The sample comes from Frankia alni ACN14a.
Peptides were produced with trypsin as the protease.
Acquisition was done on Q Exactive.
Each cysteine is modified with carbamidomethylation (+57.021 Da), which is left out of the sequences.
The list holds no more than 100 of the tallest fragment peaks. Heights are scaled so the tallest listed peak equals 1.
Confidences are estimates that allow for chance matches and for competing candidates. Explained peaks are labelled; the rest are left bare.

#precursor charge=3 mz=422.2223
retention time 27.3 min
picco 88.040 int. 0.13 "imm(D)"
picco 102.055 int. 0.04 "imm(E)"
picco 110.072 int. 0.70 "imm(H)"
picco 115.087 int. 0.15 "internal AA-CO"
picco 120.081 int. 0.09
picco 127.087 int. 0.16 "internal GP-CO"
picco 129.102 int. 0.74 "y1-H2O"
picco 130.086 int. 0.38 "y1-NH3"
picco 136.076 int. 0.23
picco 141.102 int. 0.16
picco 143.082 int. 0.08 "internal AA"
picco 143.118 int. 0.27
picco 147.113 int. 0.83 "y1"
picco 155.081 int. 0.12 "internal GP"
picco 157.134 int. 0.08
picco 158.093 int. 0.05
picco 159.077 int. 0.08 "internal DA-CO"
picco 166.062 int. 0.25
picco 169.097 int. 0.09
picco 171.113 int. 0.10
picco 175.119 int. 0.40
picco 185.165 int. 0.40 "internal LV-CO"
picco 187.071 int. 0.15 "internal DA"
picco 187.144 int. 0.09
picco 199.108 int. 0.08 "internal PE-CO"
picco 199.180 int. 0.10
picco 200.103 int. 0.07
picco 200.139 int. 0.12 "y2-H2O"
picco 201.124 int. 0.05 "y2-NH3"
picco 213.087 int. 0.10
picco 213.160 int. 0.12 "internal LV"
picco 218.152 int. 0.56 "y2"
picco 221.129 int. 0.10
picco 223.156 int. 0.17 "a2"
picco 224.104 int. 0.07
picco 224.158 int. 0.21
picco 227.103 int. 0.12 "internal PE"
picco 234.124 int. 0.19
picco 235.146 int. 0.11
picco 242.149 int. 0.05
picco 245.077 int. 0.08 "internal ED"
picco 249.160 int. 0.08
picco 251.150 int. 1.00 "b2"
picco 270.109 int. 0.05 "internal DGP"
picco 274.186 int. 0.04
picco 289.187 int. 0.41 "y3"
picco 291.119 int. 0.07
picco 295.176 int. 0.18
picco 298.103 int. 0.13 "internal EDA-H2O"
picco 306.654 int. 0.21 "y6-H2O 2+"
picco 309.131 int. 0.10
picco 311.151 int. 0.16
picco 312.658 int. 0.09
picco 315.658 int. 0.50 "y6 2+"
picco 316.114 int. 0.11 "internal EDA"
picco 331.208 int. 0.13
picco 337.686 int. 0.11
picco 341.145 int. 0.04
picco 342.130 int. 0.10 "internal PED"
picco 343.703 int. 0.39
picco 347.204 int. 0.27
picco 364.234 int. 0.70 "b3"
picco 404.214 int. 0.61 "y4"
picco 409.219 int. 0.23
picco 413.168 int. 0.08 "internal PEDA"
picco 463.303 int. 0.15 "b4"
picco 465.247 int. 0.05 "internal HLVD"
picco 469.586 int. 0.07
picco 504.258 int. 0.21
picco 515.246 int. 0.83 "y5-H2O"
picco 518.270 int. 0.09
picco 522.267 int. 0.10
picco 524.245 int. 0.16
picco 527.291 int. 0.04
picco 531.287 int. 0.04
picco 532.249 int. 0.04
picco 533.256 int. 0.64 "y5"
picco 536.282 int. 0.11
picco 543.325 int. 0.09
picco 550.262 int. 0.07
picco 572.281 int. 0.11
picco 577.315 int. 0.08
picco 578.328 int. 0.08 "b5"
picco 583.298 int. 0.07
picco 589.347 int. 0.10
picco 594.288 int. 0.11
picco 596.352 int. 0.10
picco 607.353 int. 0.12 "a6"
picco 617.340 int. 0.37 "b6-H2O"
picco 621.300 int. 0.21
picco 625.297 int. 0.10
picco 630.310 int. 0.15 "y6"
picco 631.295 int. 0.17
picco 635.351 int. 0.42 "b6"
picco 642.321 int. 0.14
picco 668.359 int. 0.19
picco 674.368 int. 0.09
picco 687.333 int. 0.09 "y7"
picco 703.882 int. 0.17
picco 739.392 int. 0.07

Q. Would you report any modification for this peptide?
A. None to report.

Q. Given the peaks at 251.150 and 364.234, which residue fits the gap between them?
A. The peaks are 113.084 apart, matching leucine or isoleucine (L/I) with residue mass 113.084.

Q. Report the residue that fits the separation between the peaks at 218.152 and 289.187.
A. Subtraction gives 71.035, which matches the residue mass of alanine (A) (71.037).

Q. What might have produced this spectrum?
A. IHLVDGPEDAAK (prob. 99%)

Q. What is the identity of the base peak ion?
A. The peak at m/z 251.150 is assigned to b2, which represents the first 2 residues (IH), charge 1+.

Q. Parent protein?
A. 4-hydroxy-3-methylbut-2-enyl diphosphate reductase (ispH, Q0RCQ1), residues 162 to 173.

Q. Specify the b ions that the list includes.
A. b2, b3, b4, b5 and b6.

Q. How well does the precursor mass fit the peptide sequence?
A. The calculated m/z comes out at 422.2226, for an error of -0.7 ppm.